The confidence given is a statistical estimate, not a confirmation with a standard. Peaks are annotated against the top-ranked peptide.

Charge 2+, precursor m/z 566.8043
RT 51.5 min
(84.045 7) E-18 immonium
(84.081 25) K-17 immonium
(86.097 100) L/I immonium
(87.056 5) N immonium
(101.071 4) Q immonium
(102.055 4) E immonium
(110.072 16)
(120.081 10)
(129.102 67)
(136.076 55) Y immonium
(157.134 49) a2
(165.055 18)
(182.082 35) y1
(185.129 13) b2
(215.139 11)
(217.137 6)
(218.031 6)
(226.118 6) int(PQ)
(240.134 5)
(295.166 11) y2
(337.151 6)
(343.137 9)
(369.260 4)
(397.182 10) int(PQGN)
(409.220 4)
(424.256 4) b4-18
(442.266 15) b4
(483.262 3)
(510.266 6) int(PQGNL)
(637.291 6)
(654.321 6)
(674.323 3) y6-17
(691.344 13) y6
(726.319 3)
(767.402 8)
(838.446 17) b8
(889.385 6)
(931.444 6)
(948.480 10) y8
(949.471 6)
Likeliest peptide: ALKEPQGNLY, highly likely, 90%
Modified residues: none | Molecular formula: C51H81N13O16 | Calculated mass: 1131.5924 Da | Precursor error: +1.4 ppm | Cleavages seen: 4 of 9 | Protein: Zinc finger protein 318 (ZNF318, Q5VUA4) | Measured neutral mass: 1131.594 Da | Stretches of unproven order: A1-L2, K3-E4, P5-N8

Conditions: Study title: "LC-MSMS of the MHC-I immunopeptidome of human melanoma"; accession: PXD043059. The sample was prepared from Homo sapiens. Tissue or cell lysis in CHAPS buffer, MHC I immunoprecipitation with W6/32 antibody beads, acid elution, C18 stage-tip peptide isolation; nanoLC-MS/MS on Orbitrap (Q Exactive HF / HF-X), positive mode, data-dependent acquisition. Recorded for this sample: extract: MHC class I immunoprecipitated peptides. The experiment did not involve protease digestion of the sample.